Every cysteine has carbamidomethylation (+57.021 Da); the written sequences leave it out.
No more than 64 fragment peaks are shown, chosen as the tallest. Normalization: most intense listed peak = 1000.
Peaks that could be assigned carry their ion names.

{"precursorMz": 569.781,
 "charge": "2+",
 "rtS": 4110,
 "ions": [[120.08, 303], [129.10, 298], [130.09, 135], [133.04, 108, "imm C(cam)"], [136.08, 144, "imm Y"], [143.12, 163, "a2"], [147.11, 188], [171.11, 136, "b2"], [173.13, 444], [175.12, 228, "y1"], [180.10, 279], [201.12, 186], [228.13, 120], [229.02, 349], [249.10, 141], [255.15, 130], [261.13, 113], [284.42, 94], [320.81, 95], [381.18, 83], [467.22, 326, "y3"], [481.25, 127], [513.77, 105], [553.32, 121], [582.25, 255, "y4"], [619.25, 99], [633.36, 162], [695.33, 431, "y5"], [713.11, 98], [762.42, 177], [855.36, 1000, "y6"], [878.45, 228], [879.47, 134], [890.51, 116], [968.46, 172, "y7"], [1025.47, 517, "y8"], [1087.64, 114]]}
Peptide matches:
* LGICLDYER (prob. 0.99)
Explained intensity: 44%
Bonds covered: 7 of 8
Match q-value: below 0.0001
Organism: Homo sapiens
Order not shown by the fragments: Y7-E8

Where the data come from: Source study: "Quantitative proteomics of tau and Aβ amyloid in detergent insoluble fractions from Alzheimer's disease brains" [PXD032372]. Sample: Homo sapiens. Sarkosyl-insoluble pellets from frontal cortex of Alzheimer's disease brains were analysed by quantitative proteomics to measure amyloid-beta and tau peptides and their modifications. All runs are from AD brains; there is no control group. The protein sample was treated with trypsin for digestion. Instrument: Orbitrap Eclipse (fragmentation by HCD).